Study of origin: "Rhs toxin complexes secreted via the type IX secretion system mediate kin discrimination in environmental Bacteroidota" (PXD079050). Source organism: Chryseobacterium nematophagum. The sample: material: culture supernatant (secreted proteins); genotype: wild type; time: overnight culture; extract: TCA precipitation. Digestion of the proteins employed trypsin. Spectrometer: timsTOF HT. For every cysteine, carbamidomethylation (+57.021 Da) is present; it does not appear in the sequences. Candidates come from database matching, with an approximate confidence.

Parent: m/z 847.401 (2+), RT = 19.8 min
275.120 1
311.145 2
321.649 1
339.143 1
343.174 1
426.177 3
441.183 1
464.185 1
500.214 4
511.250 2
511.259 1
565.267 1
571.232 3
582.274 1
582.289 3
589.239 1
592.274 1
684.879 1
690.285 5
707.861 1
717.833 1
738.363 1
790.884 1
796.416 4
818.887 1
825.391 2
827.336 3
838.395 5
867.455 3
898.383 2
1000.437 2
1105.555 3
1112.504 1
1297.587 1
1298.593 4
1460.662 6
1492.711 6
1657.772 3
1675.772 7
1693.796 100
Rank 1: GGSHSYTHATIANYSK (99%)
Calculated monoisotopic mass: 1692.7856 Da | Explained intensity: 83% | Measured neutral mass: 1692.787 Da | Residues whose order the peaks leave open: G2-S3, S15-K16
Labelled peaks: prec = 1693.796 | y13 = 1492.711 | b14 = 1460.662 | prec-18^2 = 838.395 | b7 = 690.285 | y7 = 796.416 | b10^2 = 500.214 | y5 = 582.289 | y8 = 867.455 | b8 = 827.336 | b5 = 426.177 | y10 = 1105.555 | b6-18 = 571.232 | b9 = 898.383 | a4 = 311.145 | y4 = 511.250 | b12^2 = 592.274 | b13 = 1297.587 | b11 = 1112.504 | y13-17^2 = 738.363 | b4 = 339.143 | b6 = 589.239 | y5-17 = 565.267 | y15^2 = 818.887